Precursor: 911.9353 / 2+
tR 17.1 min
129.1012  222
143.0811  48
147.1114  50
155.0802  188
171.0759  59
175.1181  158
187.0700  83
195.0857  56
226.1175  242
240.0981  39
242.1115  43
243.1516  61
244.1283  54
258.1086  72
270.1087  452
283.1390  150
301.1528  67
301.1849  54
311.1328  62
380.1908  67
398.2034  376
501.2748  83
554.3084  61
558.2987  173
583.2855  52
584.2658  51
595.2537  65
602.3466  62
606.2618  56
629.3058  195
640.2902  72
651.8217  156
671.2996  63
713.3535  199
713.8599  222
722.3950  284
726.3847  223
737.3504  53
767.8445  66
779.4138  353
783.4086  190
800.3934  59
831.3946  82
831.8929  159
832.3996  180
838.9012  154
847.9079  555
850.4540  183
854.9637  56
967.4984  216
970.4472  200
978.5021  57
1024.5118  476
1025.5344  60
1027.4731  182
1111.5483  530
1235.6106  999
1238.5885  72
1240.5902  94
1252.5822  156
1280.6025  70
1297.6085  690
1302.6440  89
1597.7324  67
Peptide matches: {"GAPGDKGESGPSGPAGPTGAR": "99%"}
Modifications: none | Precursor error: -2.5 ppm | Intensity explained: 54% | Neutral mass: 1821.856 Da | Order not fixed by the main ion series: G1-A2, P11-S12, P14-A15, P17-A20
Fragment assignments: 155.0802 -> int(PG); 175.1181 -> y1; 187.0700 -> int(GE); 226.1175 -> b3; 242.1115 -> int(SGP); 244.1283 -> int(DK); 270.1087 -> int(PGD); 283.1390 -> b4; 398.2034 -> int(PGDK); 501.2748 -> y5; 558.2987 -> y6; 583.2855 -> b7; 584.2658 -> int(PGDKGE); 713.3535 -> y16++; 713.8599 -> y16++ iso1; 726.3847 -> y8; 783.4086 -> y9; 838.9012 -> y19-H2O++; 847.9079 -> y19++; 967.4984 -> y11; 1024.5118 -> y12; 1111.5483 -> y13; 1240.5902 -> y14; 1297.6085 -> y15; 1597.7324 -> y18

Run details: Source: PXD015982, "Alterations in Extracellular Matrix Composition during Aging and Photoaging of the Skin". Conditions of this sample: organism: Homo sapiens; material: skin, hip; extract: insoluble ECM fraction (CNBr digest). The sample was digested using trypsin. Which instrument? LTQ Orbitrap Velos.